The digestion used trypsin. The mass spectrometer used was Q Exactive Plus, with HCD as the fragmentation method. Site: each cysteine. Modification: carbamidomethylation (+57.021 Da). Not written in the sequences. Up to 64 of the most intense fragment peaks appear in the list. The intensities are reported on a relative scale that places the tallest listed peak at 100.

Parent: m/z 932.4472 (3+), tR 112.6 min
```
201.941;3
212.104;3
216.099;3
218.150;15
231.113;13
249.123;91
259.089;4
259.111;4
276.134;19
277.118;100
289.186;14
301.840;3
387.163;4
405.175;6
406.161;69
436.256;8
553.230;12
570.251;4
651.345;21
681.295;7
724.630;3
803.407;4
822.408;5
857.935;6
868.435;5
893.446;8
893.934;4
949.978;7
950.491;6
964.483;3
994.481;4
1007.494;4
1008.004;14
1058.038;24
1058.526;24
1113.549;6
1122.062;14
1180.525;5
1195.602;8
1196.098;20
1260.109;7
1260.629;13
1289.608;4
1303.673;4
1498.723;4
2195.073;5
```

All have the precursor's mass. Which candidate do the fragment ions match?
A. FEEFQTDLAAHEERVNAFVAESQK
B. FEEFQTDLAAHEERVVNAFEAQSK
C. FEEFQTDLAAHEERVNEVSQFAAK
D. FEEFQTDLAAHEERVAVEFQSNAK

Answer: C
b and y ion matches: 13 for A, 13 for B, 19 for C and 15 for D.

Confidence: firm, 99%
Ions assigned: 218.15 = y2; 289.19 = y3; 436.26 = y4; 651.35 = y6; 822.41 = y14++; 857.94 = y15++; 893.45 = y16++; 949.98 = y17++; 1007.49 = y18++; 1058.04 = y19++; 1122.06 = y20++; 1195.60 = y21++; 1260.11 = y22++; 277.12 = b2; 406.16 = b3; 553.23 = b4; 681.30 = b5; 1180.53 = b20++; 1289.61 = b22++; 1113.55 = y20-NH3++; 259.11 = b2-H2O; 249.12 = a2; 216.10 = SQ internal; 276.13 = FQ internal; 387.16 = EFQ-H2O internal; 405.18 = EFQ internal; 1196.10 = y21++ iso1